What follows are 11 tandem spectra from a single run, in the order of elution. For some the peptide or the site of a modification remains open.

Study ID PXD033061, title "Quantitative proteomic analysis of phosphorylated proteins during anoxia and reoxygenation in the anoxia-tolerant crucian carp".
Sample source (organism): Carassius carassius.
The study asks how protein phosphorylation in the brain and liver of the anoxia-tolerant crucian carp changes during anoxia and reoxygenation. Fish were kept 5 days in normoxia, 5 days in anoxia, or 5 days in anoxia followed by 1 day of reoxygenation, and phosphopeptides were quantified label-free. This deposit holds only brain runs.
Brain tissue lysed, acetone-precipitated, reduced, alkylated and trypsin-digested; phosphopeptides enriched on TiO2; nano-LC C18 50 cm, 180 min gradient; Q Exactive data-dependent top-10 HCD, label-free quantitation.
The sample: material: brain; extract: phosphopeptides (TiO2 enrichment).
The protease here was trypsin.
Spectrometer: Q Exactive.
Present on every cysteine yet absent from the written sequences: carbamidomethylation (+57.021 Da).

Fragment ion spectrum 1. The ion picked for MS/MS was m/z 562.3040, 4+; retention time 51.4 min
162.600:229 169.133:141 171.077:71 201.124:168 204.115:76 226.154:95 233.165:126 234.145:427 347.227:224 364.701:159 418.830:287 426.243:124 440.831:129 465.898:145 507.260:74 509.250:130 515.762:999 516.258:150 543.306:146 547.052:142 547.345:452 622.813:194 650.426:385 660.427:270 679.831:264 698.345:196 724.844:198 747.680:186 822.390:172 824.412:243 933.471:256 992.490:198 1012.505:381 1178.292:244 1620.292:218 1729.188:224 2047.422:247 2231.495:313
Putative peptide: HRHPSLASSGVNGGTQLSILSK (confidence 90%)
Modifications: none
Precursor mass error: -2.6 ppm
Intensity explained: 34%
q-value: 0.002
Fragment ions: b10++ 515.762; y5+ 547.345; y2+ 234.145; b10-H2O+ 1012.505; y6+ 660.427; y3+ 347.227; b6++ 364.701

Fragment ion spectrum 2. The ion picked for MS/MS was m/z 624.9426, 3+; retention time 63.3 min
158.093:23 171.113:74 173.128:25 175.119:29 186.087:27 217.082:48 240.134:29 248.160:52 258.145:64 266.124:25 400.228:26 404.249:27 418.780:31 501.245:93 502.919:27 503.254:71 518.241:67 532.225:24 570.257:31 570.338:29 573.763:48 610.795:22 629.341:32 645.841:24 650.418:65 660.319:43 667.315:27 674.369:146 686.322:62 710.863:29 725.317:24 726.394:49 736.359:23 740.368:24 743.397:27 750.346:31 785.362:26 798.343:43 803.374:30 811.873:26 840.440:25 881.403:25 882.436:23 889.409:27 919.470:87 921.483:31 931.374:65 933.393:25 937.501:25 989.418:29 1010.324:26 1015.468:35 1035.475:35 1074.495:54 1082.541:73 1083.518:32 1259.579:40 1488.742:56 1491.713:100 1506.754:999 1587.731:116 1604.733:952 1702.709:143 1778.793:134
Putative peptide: GISEQRS(ph)PPS(ph)PSELTK (confidence 80%); alternatively GIS(ph)EQRSPPS(ph)PSELTK (confidence 5%)
Fragment ions (top candidate): y14-H3PO4+ 1604.733; y6+ 674.369; y14+ 1702.709; int. SEQR 501.245; b2+ 171.113; y9++ 518.241; b3+ 258.145; y2+ 248.160; y9+ 1035.475; b3-H2O+ 240.134; y7-H3PO4+ 743.397; y9-H3PO4+ 937.501; y8-H3PO4+ 840.440; b7-H3PO4+ 740.368

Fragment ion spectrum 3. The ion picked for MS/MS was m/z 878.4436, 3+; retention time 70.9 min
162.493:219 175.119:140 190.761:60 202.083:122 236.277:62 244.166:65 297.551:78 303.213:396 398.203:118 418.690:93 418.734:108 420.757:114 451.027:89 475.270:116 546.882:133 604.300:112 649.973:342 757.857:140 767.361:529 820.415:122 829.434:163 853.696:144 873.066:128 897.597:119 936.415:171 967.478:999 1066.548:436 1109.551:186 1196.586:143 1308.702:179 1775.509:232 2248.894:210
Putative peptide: NSTLETLHQNSITQVSIYEGDKR (confidence 90%)
Modifications: none
Precursor mass error: -0.1 ppm
Intensity explained: 48%
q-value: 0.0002
Fragment ions: y8+ 967.478; y6+ 767.361; y9+ 1066.548; y2+ 303.213; y19++ 1109.551; y1+ 175.119; b2+ 202.083; b4-H2O+ 398.203; y5+ 604.300

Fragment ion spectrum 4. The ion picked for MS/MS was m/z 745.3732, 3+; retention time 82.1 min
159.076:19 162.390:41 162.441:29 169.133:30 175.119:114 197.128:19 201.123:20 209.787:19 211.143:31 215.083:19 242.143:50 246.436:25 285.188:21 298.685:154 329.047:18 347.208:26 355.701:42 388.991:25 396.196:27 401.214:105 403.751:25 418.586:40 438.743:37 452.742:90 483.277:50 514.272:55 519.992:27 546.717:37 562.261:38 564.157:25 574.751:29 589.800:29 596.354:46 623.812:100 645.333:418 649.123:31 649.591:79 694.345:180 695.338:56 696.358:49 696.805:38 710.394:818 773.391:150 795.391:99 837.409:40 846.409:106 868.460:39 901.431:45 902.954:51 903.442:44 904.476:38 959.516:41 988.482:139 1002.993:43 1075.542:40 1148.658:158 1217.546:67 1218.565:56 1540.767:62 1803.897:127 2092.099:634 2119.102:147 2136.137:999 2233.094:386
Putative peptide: RRTS(ph)IPLLNDSQQPFPER (confidence 70%); alternatively RRT(ph)SIPLLNDSQQPFPER (confidence 30%)
Fragment ions (top candidate): y5+ 645.333; b5+ 694.345; b10-H3PO4+ 1148.658; b5-H3PO4++ 298.685; y6+ 773.391; y8+ 988.482; y1+ 175.119; y3+ 401.214; b10++ 623.812; b13++ 795.391; b7++ 452.742; y10+ 1217.546; y13+ 1540.767; b4-H3PO4++ 242.143; b4-H3PO4+ 483.277; b5-H3PO4+ 596.354; b15-H3PO4++ 868.460; b7+ 904.476; b6++ 396.196; b6-H3PO4++ 347.208; b7-H3PO4++ 403.751

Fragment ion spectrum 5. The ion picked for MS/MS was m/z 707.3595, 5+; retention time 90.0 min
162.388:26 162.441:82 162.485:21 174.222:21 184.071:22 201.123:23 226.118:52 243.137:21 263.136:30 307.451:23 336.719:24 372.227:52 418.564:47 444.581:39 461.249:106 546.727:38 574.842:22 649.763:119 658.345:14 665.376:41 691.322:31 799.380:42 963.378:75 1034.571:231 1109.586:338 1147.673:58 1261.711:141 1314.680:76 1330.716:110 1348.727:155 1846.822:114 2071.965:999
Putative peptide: KPGYHAPVAILNSIPQSDEQYDPFAEHRPQK (confidence 90%)
Modifications: none
Precursor mass error: +2.1 ppm
Intensity explained: 77%
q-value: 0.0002
Fragment ions: y17+ 2071.965; y9+ 1109.586; b10+ 1034.571; b13+ 1348.727; b12+ 1261.711; y15+ 1846.822; b13-H2O+ 1330.716; b9++ 461.249; b11+ 1147.673; int. PQ 226.118; y3+ 372.227; y5+ 665.376; y17+++ 691.322; int. SI 201.123

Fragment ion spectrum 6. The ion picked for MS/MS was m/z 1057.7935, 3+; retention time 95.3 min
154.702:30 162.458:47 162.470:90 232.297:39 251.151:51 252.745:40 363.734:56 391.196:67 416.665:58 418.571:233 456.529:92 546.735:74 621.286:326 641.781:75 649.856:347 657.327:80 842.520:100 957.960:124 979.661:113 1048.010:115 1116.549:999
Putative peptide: TDSAPCAPLIETQSDSTNS(ph)PPTTVETSER (confidence 30%); alternatively TDS(ph)APCAPLIETQSDSTNSPPTTVETSER (confidence 10%); alternatively TDSAPCAPLIETQSDS(ph)TNSPPTTVETSER (confidence 5%); alternatively anything else (confidence 55%)
Fragment ions (top candidate): y10+ 1116.549; y5+ 621.286; y3+ 391.196

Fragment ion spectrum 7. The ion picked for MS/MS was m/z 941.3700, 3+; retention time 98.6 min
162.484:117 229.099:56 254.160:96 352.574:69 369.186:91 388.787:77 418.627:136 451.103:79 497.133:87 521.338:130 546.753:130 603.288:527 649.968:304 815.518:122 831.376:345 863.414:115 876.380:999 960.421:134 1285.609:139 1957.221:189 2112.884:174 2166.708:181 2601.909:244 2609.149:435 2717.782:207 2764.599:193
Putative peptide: RPDYAPMES(ph)S(ph)DEEDEDFQFVKK (confidence 90%)
Modifications: phosphorylation on S9 and phosphorylation on S10
Precursor mass error: +0.5 ppm
Intensity explained: 25%
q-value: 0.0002
Fragment ions: b5+ 603.288; b7+ 831.376; b8+ 960.421; y4+ 521.338; b2+ 254.160; b3+ 369.186

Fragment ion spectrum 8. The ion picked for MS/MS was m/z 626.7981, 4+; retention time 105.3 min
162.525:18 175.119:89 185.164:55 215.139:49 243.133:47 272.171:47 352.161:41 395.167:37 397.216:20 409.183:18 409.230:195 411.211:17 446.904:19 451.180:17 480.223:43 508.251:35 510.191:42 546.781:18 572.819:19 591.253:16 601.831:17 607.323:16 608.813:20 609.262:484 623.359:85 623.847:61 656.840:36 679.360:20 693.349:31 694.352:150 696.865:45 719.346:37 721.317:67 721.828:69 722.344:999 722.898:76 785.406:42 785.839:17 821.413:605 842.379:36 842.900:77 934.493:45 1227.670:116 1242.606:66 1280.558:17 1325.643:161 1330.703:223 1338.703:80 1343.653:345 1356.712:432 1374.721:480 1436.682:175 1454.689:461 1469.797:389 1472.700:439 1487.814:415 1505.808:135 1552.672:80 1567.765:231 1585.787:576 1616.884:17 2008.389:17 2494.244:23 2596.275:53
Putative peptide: VDHGAEIVIETLRLS(ph)GGTS(ph)PHR (confidence 75%); alternatively VDHGAEIVIET(ph)LRLSGGTS(ph)PHR (confidence 10%); alternatively VDHGAEIVIETLRLS(ph)GGT(ph)SPHR (confidence 5%); alternatively VDHGAEIVIETLRLSGGT(ph)S(ph)PHR (confidence 5%)
Fragment ions (top candidate): b7+ 722.344; b8+ 821.413; y14-H3PO4+ 1585.787; b6+ 609.262; y13-H3PO4+ 1472.700; y12-H3PO4+ 1343.653; y3+ 409.230; a7+ 694.352; y1+ 175.119; y13-H2O+ 1552.672; y12++ 721.317; y11-H3PO4+ 1242.606; int. TL 215.139; int. EI 243.133; b9+ 934.493; b5+ 480.223; b3+ 352.161; int. HGAE 395.167; y14++ 842.379; y7-H3PO4+ 693.349; b4+ 409.183; y13++ 785.839; b8++ 411.211; b6-H2O+ 591.253

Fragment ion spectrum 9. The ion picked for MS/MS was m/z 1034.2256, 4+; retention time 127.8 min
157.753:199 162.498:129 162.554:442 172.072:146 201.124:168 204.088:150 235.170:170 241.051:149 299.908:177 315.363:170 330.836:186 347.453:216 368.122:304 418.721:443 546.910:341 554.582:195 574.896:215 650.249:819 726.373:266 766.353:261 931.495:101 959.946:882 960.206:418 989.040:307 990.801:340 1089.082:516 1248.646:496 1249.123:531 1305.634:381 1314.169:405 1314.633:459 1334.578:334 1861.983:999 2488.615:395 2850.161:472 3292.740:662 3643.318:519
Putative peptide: SLS(ph)PSSVSSDSTYEMGFDSLDGSLHNLRPSM(ox)SGLHLVK (confidence 50%); alternatively anything else (confidence 50%)
Fragment ions: y17+ 1861.983; y20++ 1089.082; y23++ 1248.646; y24++ 1314.169; y24-NH3++ 1305.634; y18++ 989.040; b3+ 368.122; b2+ 201.124; y17++ 931.495

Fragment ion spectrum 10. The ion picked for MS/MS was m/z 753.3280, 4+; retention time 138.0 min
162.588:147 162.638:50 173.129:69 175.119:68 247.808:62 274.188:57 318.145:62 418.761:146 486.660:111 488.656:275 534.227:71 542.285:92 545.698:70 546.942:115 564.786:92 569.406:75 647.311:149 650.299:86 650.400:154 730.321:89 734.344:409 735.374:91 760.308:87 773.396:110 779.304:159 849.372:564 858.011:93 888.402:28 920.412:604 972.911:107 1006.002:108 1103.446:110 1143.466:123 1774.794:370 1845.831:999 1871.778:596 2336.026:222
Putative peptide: RKGHYEFPS(ph)MEDIMAAFADSSEQQR (confidence 65%); alternatively RKGHY(ph)EFPSMEDIMAAFADSSEQQR (confidence 25%)
Fragment ions (top candidate): b16-H3PO4+ 1845.831; y8+ 920.412; y7+ 849.372; y6+ 734.344; b15-H3PO4+ 1774.794; y5+ 647.311; b12-H3PO4++ 730.321; y1+ 175.119

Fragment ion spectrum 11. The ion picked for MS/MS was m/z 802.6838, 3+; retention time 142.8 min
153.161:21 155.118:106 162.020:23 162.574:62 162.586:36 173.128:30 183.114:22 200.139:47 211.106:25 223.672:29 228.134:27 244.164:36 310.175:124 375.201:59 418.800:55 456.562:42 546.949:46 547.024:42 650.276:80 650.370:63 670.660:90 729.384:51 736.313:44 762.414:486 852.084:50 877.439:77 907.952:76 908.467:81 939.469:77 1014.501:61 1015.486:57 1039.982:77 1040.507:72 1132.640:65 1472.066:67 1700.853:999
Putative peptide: IS(ph)S(ph)GSNPFLDITHDPNAAVYK (confidence 60%); alternatively IS(ph)SGS(ph)NPFLDITHDPNAAVYK (confidence 20%); alternatively ISS(ph)GS(ph)NPFLDITHDPNAAVYK (confidence 5%); alternatively anything else (confidence 15%)
Fragment ions (top candidate): y15+ 1700.853; y7+ 762.414; y2+ 310.175; y8+ 877.439; y16++ 907.952; y9+ 1014.501; b2-H3PO4+ 183.114